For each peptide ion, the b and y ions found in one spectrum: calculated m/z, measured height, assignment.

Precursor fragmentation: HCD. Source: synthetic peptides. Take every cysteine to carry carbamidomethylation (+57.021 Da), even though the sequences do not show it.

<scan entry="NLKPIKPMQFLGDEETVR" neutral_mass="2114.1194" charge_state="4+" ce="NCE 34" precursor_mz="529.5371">
<m_z>175.119 188.121 228.134 274.187 350.876 356.229 375.235 396.261 453.282 461.781 504.278 525.810 566.366 597.293 599.344 633.320 655.886 694.461 741.911 748.347 805.369 806.432 918.453</m_z>
<rel>62 4 35 32 2 9 100 2 2 2 81 10 13 11 17 40 4 4 14 13 40 2 3</rel>
<ann>"y1" "y3++" "b2" "y2" "b9+++" "b3" "y3" "b7++" "b4" "b8++" "y4" "b9++" "b5" "y10++" "b10++" "y5" "b11++" "b6" "b13++" "y6" "y7" "b14++" "y8"</ann>
</scan>

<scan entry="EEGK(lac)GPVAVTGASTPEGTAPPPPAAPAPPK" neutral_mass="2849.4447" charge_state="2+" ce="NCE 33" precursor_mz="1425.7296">
<m_z>244.166 341.218 509.308 580.345 699.375 845.488 942.541 1039.594 1494.795</m_z>
<rel>23 88 25 17 39 67 54 100 18</rel>
<ann>"y2" "y3" "y5" "y6" "y15++" "y9" "y10" "y11" "y16"</ann>
</scan>

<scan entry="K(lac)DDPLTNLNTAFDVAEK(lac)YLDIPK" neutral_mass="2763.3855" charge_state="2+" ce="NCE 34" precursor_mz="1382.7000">
<m_z>147.113 244.166 316.150 357.250 431.177 472.277 528.230 585.361 641.314 742.362 748.424 856.405 948.540 969.489 1247.688 1362.715</m_z>
<rel>19 100 30 18 87 12 16 20 20 16 14 12 9 15 9 12</rel>
<ann>"y1" "y2" "b2" "y3" "b3" "y4" "b4" "y5" "b5" "b6" "y6" "b7" "y7" "b8" "y10" "y11"</ann>
</scan>

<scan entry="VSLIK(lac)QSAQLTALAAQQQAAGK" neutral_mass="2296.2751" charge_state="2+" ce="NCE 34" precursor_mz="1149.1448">
<m_z>147.113 187.108 204.134 275.171 300.192 346.208 413.276 474.267 602.326 730.384 801.421 872.458 985.543 1056.580 1157.627 1270.711 1556.839</m_z>
<rel>42 24 42 67 80 68 61 34 49 53 90 100 55 54 79 60 52</rel>
<ann>"y1" "b2" "y2" "y3" "b3" "y4" "b4" "y5" "y6" "y7" "y8" "y9" "y10" "y11" "y12" "y13" "y16"</ann>
</scan>

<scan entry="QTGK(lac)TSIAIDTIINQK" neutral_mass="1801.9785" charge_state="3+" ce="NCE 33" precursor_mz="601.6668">
<m_z>147.113 230.114 244.129 275.171 287.135 294.653 308.195 338.169 389.214 394.711 416.232 430.230 487.251 502.298 544.285 588.299 615.382 675.331 716.430 788.415 831.457 859.452 944.541 1015.578 1087.563</m_z>
<rel>14 7 4 18 11 2 2 3 88 6 2 11 14 94 3 13 32 24 50 16 100 22 33 20 2</rel>
<ann>"y1" "b2" "b4++" "y2" "b3" "b5++" "y5++" "b6++" "y3" "b7++" "y7++" "b8++" "b4" "y4" "b10++" "b5" "y5" "b6" "y6" "b7" "y7" "b8" "y8" "y9" "b10"</ann>
</scan>

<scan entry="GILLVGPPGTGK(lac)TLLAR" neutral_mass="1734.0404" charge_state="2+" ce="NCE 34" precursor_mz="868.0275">
<m_z>171.113 175.119 246.156 284.197 359.240 397.281 472.324 543.319 553.371 573.372 591.846 620.356 632.369 830.509 931.557 988.579 1085.631 1182.684 1239.706 1338.774 1451.858</m_z>
<rel>11 11 3 49 2 12 2 9 1 1 42 3 9 6 2 6 23 45 100 27 4</rel>
<ann>"b2" "y1" "y2" "b3" "y3" "b4" "y4" "y10++" "b6" "y5" "y11++" "y12++" "b13++" "y7" "y8" "y9" "y10" "y11" "y12" "y13" "y14"</ann>
</scan>

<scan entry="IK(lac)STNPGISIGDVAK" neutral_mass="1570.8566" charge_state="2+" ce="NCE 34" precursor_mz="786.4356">
<m_z>147.113 218.150 314.207 317.218 401.239 432.245 478.774 489.267 502.287 602.351 616.330 689.383 729.894 770.404 802.467 859.488 883.488 956.541 1070.584 1171.632 1258.664 1458.780</m_z>
<rel>7 11 50 7 18 4 5 22 1 10 6 37 1 4 6 12 2 100 15 16 58 2</rel>
<ann>"y1" "y2" "b2" "y3" "b3" "y4" "y10++" "y5" "b4" "y6" "b5" "y7" "y14++" "b7" "y8" "y9" "b8" "y10" "y11" "y12" "y13" "y14"</ann>
</scan>

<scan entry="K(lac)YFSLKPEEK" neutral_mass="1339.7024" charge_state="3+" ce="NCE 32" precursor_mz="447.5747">
<m_z>147.113 251.629 276.155 315.676 364.187 372.219 405.198 415.735 489.269 502.251 511.255 533.284 570.800 598.287 630.346 711.371 743.430 830.462</m_z>
<rel>63 13 53 3 26 8 2 32 26 100 3 11 9 8 9 5 1 6</rel>
<ann>"y1" "y4++" "y2" "y5++" "b2" "y6++" "y3" "y7++" "y8++" "y4" "b3" "b8++" "y9++" "b4" "y5" "b5" "y6" "y7"</ann>
</scan>

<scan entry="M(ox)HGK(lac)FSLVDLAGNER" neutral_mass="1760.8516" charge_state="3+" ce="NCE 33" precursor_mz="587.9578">
<m_z>175.119 238.117 271.623 285.102 304.162 330.177 342.123 345.157 388.673 418.204 445.215 475.226 494.750 542.239 546.263 552.263 659.347 689.308 774.374 776.340 873.442 889.424 986.527 988.492 1103.519</m_z>
<rel>34 1 3 10 3 4 2 4 16 6 9 94 5 28 100 4 48 21 90 26 25 36 5 6 34</rel>
<ann>"y1" "y4++" "b4++" "b2" "y2" "y6++" "b3" "b5++" "b6++" "y3" "b7++" "y4" "b8++" "b4" "y5" "b9++" "y6" "b5" "y7" "b6" "y8" "b7" "y9" "b8" "b9"</ann>
</scan>

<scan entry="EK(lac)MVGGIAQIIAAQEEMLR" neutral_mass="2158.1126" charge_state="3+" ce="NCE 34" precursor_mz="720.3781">
<m_z>175.119 288.203 330.166 339.168 394.205 403.197 419.243 429.723 461.206 493.752 530.776 548.286 550.294 560.275 606.836 617.296 642.355 674.318 677.329 787.402 805.387 858.439 876.424 947.461 986.498 1060.546 1099.582 1173.630 1283.703 1301.688 1372.725</m_z>
<rel>13 6 12 1 6 1 10 18 8 4 1 16 6 5 1 3 1 24 21 41 26 14 61 100 25 73 6 20 1 5 1</rel>
<ann>"y1" "y2" "b2" "y5++" "b7++" "y6++" "y3" "b8++" "b3" "b9++" "y9++" "y4" "b10++" "b4" "b11++" "b5" "b12++" "b6" "y5" "b7" "y6" "b8" "y7" "y8" "b9" "y9" "b10" "y10" "b12" "y11" "y12"</ann>
</scan>

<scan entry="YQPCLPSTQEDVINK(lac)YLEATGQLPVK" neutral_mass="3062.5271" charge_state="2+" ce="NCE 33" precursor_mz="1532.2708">
<m_z>147.113 246.181 292.129 343.234 456.318 641.398 742.446 813.483 942.525 1055.609 1201.626 1218.673 1258.168 1418.789 1532.832 1645.916 1744.984 1860.011 1989.054</m_z>
<rel>16 5 50 100 27 35 39 44 37 39 17 53 7 13 56 16 9 12 7</rel>
<ann>"y1" "y2" "b2" "y3" "y4" "y6" "y7" "y8" "y9" "y10" "y21++" "y11" "y22++" "y12" "y13" "y14" "y15" "y16" "y17"</ann>
</scan>

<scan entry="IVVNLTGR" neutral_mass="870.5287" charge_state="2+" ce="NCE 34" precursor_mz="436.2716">
<m_z>175.119 213.160 232.140 312.228 333.188 426.271 446.272 560.315 659.383 758.452</m_z>
<rel>12 26 5 1 11 1 13 43 100 20</rel>
<ann>"y1" "b2" "y2" "b3" "y3" "b4" "y4" "y5" "y6" "y7"</ann>
</scan>

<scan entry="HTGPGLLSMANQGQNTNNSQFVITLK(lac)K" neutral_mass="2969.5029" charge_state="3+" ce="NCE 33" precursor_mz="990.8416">
<m_z>147.113 239.114 347.229 460.313 561.361 563.294 674.445 676.378 773.513 894.450 920.582 965.487 1048.640 1079.530 1135.672 1207.589 1363.758 1392.669</m_z>
<rel>47 36 86 32 100 24 57 32 35 33 29 34 17 30 21 22 24 46</rel>
<ann>"y1" "b2" "y2" "y3" "y4" "b6" "y5" "b7" "y6" "b9" "y7" "b10" "y8" "b11" "y9" "b12" "y11" "b14"</ann>
</scan>